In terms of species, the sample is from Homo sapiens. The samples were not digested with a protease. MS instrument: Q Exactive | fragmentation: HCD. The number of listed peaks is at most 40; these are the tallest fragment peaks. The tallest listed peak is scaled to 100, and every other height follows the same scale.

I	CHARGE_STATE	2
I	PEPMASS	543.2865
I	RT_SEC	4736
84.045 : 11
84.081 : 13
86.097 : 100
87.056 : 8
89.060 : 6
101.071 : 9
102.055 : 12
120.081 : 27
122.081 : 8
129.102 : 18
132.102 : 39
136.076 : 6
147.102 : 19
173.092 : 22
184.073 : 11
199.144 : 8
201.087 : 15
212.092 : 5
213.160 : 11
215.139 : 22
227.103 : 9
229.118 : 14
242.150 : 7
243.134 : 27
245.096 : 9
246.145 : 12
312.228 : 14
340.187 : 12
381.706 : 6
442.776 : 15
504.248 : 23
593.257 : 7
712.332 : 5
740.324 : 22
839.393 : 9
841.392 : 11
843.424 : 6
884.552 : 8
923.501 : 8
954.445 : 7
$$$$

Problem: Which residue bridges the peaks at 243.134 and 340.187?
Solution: The distance between the peaks is 97.053, which fits the residue mass of proline (P), 97.053.

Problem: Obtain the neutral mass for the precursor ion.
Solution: The calculation (m/z − 1.00728) × 2 returns 1084.558 Da.

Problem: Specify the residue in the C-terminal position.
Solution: The residue is leucine or isoleucine (L/I).

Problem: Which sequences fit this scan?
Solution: IEPELPM(ox)QL, probability 0.90

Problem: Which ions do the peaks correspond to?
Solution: 132.102 -> y1, 504.248 -> y4, 843.424 -> y7, 243.134 -> b2, 340.187 -> b3, 242.150 -> y2-H2O, 215.139 -> a2, 712.332 -> int(PELPM(ox)Q), 84.045 -> E-H2O immonium, 86.097 -> L/I immonium, 101.071 -> Q immonium, 102.055 -> E immonium

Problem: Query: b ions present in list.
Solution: b2 and b3.